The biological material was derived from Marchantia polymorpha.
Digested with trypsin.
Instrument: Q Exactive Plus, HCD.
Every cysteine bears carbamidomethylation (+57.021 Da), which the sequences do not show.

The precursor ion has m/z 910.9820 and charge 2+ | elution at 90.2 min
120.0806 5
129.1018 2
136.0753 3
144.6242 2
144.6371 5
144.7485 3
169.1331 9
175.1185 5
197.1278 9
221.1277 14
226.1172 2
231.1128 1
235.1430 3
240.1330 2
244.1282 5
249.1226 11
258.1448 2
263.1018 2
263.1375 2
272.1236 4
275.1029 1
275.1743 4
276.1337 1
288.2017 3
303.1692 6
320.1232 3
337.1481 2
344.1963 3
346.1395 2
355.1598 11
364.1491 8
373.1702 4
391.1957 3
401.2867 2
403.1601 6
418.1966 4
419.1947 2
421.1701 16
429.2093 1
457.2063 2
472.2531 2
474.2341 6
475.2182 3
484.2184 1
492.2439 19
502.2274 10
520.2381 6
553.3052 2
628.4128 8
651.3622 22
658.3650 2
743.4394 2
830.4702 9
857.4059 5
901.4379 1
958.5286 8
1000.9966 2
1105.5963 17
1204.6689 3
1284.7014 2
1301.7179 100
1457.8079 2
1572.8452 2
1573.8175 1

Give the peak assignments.
y1 +R 175.1185; y2 +L 288.2017; y3 +I 401.2867; y5 +NL 628.4128; y6 +D 743.4394; y7 +S 830.4702; y8 +Q 958.5286; y9 +F 1105.5963; y9(2+) 553.3052; y10 +V 1204.6689; y11 +P 1301.7179; y11(2+) 651.3622; y13 +GV 1457.8079; y14 +D 1572.8452; b2 +TF 249.1226; b3 +D 364.1491; b4 +G 421.1701; b5 +V 520.2381; y11-NH3 1284.7014; b2-H2O 231.1128; b3-H2O 346.1395; b4-H2O 403.1601; b5-H2O 502.2274; a2 221.1277; a5 492.2439; int VP-CO 169.1331; int VP 197.1278; int FD 263.1018; int DGV 272.1236; int FQ 276.1337; int FDG 320.1232; int PVF 344.1963; int FDGV 419.1947; int PVFQ 472.2531; imm(F) 120.0806

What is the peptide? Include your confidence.
TFDGVPVFQSDNLILR
Chance of being right: 0.99
Next best: -

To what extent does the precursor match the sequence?
m/z (calc) = 910.9807; error = +1.4 ppm.